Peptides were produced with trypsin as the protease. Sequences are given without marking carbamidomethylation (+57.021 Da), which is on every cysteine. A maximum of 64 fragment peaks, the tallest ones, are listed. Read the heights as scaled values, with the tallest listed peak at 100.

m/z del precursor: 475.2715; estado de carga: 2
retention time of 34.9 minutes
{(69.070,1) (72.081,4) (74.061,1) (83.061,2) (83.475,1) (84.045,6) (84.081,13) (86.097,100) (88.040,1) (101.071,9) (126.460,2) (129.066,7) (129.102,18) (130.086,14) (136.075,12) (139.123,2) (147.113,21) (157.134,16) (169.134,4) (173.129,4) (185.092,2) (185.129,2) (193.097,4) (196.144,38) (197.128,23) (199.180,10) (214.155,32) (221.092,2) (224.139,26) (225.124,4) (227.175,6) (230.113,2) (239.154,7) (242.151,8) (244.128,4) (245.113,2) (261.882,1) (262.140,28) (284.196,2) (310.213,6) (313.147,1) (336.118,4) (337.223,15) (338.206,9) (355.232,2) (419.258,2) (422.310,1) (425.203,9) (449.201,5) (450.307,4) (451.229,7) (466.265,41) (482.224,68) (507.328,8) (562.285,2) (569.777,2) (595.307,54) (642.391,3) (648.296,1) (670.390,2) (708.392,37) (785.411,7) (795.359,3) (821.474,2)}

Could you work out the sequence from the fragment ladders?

The precursor has m/z 475.2715 and charge 2+, which gives a neutral mass of 948.528 Da.

The y series is read from the C-terminus and starts from water plus a proton (19.018):
y1 147.113: +128.095 = K
y2 262.140: +115.027 = D
y3 425.203: +163.063 = Y
y4 482.224: +57.021 = G
y5 595.307: +113.083 = L/I
y6 708.392: +113.085 = L/I
y7 821.474: +113.082 = L/I
Last y ion to whole peptide (MH+): 128.06 = Q

b series, reading in from the N-terminus, initial value a proton (1.007):
b2 242.151: +241.144 = possibly L/I + Q
b3 355.232: +113.081 = L/I

The peptide in the match is QIILGYDK, at 948.528 Da by calculation. The masses do not tell L from I, so that choice is not read from the ladders.

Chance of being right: 99%
Fragment ions:
147.113,y1
262.140,y2
425.203,y3
482.224,y4
595.307,y5
708.392,y6
821.474,y7
242.151,b2
355.232,b3
129.102,y1-H2O
130.086,y1-NH3
244.128,y2-H2O
245.113,y2-NH3
224.139,b2-H2O
225.124,b2-NH3
337.223,b3-H2O
338.206,b3-NH3
450.307,b4-H2O
507.328,b5-H2O
670.390,b6-H2O
785.411,b7-H2O
101.071,a1
214.155,a2
466.265,precursor-H2O++
193.097,int(GY-CO)
199.180,int(II-CO)
221.092,int(GY)
227.175,int(II)
284.196,int(ILG)
336.118,int(GYD)
449.201,int(LGYD)
84.045,imm Q-NH3
84.081,imm K-NH3
86.097,imm L/I
88.040,imm D
136.075,imm Y